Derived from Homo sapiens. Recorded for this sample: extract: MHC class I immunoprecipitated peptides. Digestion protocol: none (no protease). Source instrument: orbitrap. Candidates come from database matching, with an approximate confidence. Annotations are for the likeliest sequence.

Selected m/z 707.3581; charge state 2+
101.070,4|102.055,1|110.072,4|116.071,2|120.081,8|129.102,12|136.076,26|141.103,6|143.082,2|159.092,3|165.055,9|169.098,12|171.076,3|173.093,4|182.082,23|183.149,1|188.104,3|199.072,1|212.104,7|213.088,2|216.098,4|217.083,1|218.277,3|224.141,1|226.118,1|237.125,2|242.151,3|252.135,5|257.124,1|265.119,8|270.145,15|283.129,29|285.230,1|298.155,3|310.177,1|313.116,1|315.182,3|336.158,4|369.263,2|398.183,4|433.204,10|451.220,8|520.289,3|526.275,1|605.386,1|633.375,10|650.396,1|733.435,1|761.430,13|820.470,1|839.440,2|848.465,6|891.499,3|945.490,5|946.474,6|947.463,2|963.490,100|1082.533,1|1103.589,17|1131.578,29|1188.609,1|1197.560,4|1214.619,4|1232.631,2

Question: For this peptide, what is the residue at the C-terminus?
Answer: The residue is tyrosine (Y).

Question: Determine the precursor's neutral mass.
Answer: Neutral mass = 2 × (m/z − 1.00728) = 1412.702 Da.

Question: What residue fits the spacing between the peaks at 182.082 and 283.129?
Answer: Gap 101.047: threonine (T), residue mass 101.048.

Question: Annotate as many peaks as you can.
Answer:
mz,ion
182.082,y1
283.129,y2
451.220,y4
520.289,b4
633.375,b5
761.430,b6
848.465,b7
963.490,b8
1131.578,b10
1232.631,b11
265.119,y2-H2O
336.158,y3-H2O
945.490,b8-H2O
1214.619,b11-H2O
733.435,a6
820.470,a7
1103.589,a10
141.103,internal-PA-CO
169.098,internal-PA
173.093,internal-AT
188.104,internal-QS-CO
213.088,internal-DP
216.098,internal-QS
242.151,internal-LQ
252.135,internal-PAT-H2O
270.145,internal-PAT
101.070,immonium Q
136.076,immonium Y

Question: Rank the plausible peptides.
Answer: RLYSLQSDPATY
Confidence: 99%

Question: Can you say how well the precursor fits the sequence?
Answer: theoretical_mz=707.3541; error=+5.7 ppm.

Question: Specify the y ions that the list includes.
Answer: y1, y2 and y4.

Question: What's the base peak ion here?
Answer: m/z 963.490 represents b8, namely the first 8 residues (RLYSLQSD), charge 1+.